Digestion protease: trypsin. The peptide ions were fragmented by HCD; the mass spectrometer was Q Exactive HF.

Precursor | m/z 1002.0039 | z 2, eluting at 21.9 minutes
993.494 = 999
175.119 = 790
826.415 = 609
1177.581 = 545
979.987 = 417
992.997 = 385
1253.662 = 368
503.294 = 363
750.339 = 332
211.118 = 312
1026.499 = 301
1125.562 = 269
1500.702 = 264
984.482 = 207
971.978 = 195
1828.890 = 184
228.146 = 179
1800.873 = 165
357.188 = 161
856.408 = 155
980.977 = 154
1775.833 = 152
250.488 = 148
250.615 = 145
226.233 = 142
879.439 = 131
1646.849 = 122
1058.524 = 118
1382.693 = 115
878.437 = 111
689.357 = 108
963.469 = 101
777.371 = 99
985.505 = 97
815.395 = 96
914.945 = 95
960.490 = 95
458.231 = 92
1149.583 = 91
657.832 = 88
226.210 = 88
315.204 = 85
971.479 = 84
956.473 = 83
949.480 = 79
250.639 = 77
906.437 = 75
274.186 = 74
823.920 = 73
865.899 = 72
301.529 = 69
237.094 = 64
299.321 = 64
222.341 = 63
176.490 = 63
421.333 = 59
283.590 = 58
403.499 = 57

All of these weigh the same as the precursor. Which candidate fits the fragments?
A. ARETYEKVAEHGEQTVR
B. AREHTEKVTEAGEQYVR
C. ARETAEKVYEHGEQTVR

A - ARETYEKVAEHGEQTVR.

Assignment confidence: almost certain, 99%
Annotated peaks:
y1	175.119
b2-NH3	211.118
b2	228.146
y2	274.186
b3	357.188
b4	458.231
y4	503.294
b11 2+	657.832
y6	689.357
b6	750.339
y14-NH3 2+	815.395
y14 2+	823.920
y7	826.415
b15-H2O 2+	856.408
b7	878.437
y15-H2O 2+	879.439
b16-NH3 2+	906.437
b16 2+	914.945
b8-NH3	960.490
precursor-H2O 2+	992.997
precursor-NH3 2+	993.494
y9	1026.499
y10	1125.562
a10	1149.583
b10	1177.581
y11	1253.662
y12	1382.693
b13	1500.702
y15	1775.833
b16	1828.890